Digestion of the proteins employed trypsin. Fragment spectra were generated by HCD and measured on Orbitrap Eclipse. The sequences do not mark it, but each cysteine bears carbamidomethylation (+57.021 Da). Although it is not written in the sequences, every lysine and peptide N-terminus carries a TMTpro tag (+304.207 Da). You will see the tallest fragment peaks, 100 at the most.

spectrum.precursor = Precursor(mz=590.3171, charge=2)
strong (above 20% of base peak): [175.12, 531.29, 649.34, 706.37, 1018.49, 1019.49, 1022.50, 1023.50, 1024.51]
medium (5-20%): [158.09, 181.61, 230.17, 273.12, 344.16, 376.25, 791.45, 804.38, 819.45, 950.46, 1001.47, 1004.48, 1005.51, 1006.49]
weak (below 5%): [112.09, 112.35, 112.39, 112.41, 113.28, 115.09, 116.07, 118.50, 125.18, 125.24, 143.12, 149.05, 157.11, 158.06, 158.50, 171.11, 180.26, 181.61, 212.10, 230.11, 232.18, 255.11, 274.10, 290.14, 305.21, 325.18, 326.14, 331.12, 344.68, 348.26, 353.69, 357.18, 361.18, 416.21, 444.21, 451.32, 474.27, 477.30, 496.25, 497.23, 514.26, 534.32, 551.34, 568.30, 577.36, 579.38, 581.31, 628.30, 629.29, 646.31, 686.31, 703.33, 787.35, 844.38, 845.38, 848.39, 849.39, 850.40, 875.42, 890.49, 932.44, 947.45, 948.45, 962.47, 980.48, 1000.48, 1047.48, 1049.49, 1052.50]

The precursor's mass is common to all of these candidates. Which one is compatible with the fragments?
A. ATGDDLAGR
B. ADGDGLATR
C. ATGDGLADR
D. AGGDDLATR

The answer is ATGDGLADR, option C.

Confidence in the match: 99%
Peak annotations:
y1 175.12
y2 290.14
y3 361.18
y4 474.27
y5 531.29
y6 646.31
y7 703.33
y8 804.38
b1 376.25
b2 477.30
b3 534.32
b4 649.34
b5 706.37
b6 819.45
b7 890.49
b8 1005.51
y1-H2O 157.11
y1-NH3 158.09
y2-NH3 273.12
y3-NH3 344.16
y5-NH3 514.26
y6-H2O 628.30
y6-NH3 629.29
y7-NH3 686.31
y8-NH3 787.35
a1 348.26
a6 791.45
p-H2O²⁺ 581.31
internal GL-CO 143.12
internal GL 171.11
internal TGD 274.10
internal TGDG 331.12
internal DGLA 357.18
imm. R-NH3 112.09
whole tag 305.21